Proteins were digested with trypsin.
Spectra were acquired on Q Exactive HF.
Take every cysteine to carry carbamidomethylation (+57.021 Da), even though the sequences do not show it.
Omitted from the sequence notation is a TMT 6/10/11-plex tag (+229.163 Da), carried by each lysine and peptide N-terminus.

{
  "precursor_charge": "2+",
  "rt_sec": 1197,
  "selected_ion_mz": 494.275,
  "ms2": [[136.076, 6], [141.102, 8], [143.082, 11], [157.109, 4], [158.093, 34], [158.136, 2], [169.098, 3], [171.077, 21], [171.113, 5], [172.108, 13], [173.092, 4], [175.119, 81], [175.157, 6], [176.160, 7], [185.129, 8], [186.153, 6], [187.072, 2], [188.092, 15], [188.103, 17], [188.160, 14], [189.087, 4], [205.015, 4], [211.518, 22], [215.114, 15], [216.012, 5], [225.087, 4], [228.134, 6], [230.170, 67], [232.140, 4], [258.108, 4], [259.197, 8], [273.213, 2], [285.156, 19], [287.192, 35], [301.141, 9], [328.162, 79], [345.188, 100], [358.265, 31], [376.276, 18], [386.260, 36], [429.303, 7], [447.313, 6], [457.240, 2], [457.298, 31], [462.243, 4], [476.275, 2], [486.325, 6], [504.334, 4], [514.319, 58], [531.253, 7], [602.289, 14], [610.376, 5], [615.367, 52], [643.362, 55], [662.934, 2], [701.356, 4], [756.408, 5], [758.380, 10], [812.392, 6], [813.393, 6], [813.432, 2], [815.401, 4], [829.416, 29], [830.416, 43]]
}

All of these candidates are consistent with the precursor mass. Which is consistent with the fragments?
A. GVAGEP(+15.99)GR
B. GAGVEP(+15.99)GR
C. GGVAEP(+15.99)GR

Pick A, GVAGEP(+15.99)GR. How many b and y ions match? 13 for A, 9 for B and 9 for C.

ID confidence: 0.90
Peak assignments: 143.082 int(P(+15.99)G-CO); 157.109 y1-H2O; 158.093 y1-NH3; 171.077 int(P(+15.99)G); 171.113 int(VA); 175.119 y1; 187.072 int(GE); 215.114 y2-NH3; 228.134 int(VAG); 230.170 cleaved tag; 232.140 y2; 258.108 int(AGE); 259.197 a1; 287.192 b1; 328.162 y3-NH3; 345.188 y3; 358.265 a2; 386.260 b2; 429.303 a3; 457.298 b3; 486.325 a4; 514.319 b4; 531.253 y5; 602.289 y6; 615.367 a5; 643.362 b5; 701.356 y7; 756.408 b6; 813.432 b7